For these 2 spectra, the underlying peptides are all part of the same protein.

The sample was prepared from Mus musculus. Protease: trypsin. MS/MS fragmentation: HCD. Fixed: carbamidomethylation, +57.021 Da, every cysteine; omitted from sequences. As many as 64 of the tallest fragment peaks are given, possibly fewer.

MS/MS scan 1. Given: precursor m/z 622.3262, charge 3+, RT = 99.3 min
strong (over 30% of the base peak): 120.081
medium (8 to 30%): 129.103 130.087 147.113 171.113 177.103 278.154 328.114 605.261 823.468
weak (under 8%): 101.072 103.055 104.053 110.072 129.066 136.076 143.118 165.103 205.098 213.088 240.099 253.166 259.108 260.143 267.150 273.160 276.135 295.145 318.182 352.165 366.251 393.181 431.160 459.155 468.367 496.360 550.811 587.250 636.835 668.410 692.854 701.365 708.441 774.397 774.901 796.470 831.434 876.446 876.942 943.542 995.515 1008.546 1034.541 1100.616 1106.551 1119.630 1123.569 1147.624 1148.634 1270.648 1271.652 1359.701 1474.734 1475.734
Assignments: 147.113 -> y1 +K | 278.154 -> y2 +M | 393.181 -> y3 +D | 605.261 -> y5 +PD | 831.434 -> y7 +LL | 1100.616 -> y9 +IR | 550.811 -> y9++ | 636.835 -> y11++ +GD | 774.397 -> y13++ +FQ | 876.446 -> y15++ +GF | 171.113 -> b2 +IG | 318.182 -> b3 +F | 1034.541 -> b9 | 1147.624 -> b10 +L | 129.103 -> y1-H2O | 130.087 -> y1-NH3 | 260.143 -> y2-H2O | 587.250 -> y5-H2O | 143.118 -> a2 | 1119.630 -> a10 | 177.103 -> int GF-CO | 205.098 -> int GF | 213.088 -> int PD | 267.150 -> int FF-CO | 276.135 -> int FQ | 295.145 -> int FF | 328.114 -> int PDD | 352.165 -> int GFF | 459.155 -> int PDDM | 496.360 -> int IRLL | 101.072 -> immonium Q | 104.053 -> immonium M | 120.081 -> immonium F | 774.901 -> y13++ M+1 | 876.942 -> y15++ M+1 | 1148.634 -> b10 M+1
Plausible peptides: {"IGFFQGDIRLLPDDMK": "99%"}

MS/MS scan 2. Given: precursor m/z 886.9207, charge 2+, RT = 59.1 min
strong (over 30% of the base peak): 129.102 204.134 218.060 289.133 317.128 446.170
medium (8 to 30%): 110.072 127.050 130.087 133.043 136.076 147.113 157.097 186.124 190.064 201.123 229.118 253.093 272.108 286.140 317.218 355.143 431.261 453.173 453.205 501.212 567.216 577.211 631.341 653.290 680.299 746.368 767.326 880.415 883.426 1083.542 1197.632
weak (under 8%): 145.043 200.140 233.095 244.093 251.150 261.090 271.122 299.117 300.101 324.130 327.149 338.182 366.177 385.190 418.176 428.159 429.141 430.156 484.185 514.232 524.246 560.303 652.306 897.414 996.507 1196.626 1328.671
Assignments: 147.113 -> y1 +K | 204.134 -> y2 +G | 317.218 -> y3 +I | 431.261 -> y4 +N | 560.303 -> y5 +E | 631.341 -> y6 +A | 746.368 -> y7 +D | 883.426 -> y8 +H | 996.507 -> y9 +L | 1083.542 -> y10 +S | 1196.626 -> y11 +L | 218.060 -> b2 +CG | 317.128 -> b3 +V | 446.170 -> b4 +E | 577.211 -> b5 +M | 129.102 -> y1-H2O | 130.087 -> y1-NH3 | 186.124 -> y2-H2O | 299.117 -> b3-H2O | 428.159 -> b4-H2O | 133.043 -> a1 | 190.064 -> a2 | 289.133 -> a3 | 418.176 -> a4 | 157.097 -> int GV | 201.123 -> int LS | 229.118 -> int VE | 233.095 -> int EM-CO | 244.093 -> int EN | 251.150 -> int LH | 253.093 -> int HD | 261.090 -> int EM | 286.140 -> int GVE | 324.130 -> int HDA | 338.182 -> int SLH | 366.177 -> int LHD | 430.156 -> int DAEN | 453.173 -> int HDAE | 110.072 -> immonium H | 1197.632 -> y11 M+1
Plausible peptides: {"CGVEMLSLHDAENIGK": "99%"}

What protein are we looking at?
Long-chain-fatty-acid--CoA ligase 5 (Acsl5, Q8JZR0).

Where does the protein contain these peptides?
CGVEMLSLHDAENIGK (226-241), IGFFQGDIRLLPDDMK (326-341).

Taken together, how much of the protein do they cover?
They cover 32 of 683 residues (5%).